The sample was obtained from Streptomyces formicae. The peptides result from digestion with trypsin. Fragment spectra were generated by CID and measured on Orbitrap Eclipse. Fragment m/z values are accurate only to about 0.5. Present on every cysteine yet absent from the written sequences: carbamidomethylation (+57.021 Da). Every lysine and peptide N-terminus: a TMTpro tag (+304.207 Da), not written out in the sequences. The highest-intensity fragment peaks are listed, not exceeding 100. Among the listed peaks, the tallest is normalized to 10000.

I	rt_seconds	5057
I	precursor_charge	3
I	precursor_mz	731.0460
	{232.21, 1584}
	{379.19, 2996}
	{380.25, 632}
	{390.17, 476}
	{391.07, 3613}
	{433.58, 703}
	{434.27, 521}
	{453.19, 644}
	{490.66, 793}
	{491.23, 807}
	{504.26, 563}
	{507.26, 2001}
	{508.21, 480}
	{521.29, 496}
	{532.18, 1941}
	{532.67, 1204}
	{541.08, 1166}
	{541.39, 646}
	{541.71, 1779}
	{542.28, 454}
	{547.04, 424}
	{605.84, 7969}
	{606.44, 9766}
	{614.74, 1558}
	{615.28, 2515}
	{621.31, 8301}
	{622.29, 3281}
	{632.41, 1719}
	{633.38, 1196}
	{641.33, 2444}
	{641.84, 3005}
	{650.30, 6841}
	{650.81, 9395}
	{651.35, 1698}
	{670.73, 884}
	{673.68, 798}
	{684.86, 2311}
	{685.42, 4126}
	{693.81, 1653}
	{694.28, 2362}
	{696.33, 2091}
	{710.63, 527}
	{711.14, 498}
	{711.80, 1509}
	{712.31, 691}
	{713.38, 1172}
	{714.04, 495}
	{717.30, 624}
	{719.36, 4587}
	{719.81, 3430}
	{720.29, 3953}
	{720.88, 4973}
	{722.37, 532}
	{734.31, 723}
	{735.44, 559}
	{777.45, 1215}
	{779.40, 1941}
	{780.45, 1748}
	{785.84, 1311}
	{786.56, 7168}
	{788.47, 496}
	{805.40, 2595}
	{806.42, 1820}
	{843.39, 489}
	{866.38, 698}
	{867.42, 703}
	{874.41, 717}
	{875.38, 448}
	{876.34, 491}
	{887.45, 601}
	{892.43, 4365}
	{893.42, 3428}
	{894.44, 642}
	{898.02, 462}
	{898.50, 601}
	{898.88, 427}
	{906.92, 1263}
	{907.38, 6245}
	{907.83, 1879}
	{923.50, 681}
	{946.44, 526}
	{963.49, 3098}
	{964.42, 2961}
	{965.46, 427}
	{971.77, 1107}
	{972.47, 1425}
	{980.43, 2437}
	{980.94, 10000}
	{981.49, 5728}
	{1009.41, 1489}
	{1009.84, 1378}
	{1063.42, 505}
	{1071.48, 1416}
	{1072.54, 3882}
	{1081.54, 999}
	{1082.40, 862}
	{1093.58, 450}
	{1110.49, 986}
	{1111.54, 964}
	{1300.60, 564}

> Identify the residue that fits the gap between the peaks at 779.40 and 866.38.
It works out to 86.98, which fits serine (S) (residue mass 87.03).

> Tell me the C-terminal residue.
It is arginine (R).

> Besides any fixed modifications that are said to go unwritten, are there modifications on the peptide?
No modification to report.

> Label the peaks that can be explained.
y2 (232.21) | y3 (379.19) | y3 M+1 (380.25) | b3 (504.26) | y4 (507.26) | y4 M+1 (508.21) | b9 2+ (541.71) | y11 2+ (606.44) | b10 2+ (614.74) | y5 (621.31) | y5 M+1 (622.29) | b4 (632.41) | b11-H2O 2+ (641.33) | b11 2+ (650.81) | b12-H2O 2+ (684.86) | b12 2+ (694.28) | y6 (734.31) | b5 (779.40) | b14 2+ (785.84) | y7-NH3 (788.47) | y7 (805.40) | b6 (866.38) | y8-H2O (874.41) | y8 (892.43) | b16-H2O 2+ (898.02) | b16 2+ (907.38) | b7 (923.50) | y9-NH3 (946.44) | y9 (963.49) | b17 2+ (980.94) | b18 2+ (1009.41) | b9 (1081.54) | b9 M+1 (1082.40) | y10-NH3 (1093.58) | y10 (1110.49)

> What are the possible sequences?
AGAQFSGGTFASALNQFGR (confident, 99%)

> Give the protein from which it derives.
Putative membrane protein (KY5_7092c, A0A291QJW4), residues 181 to 199.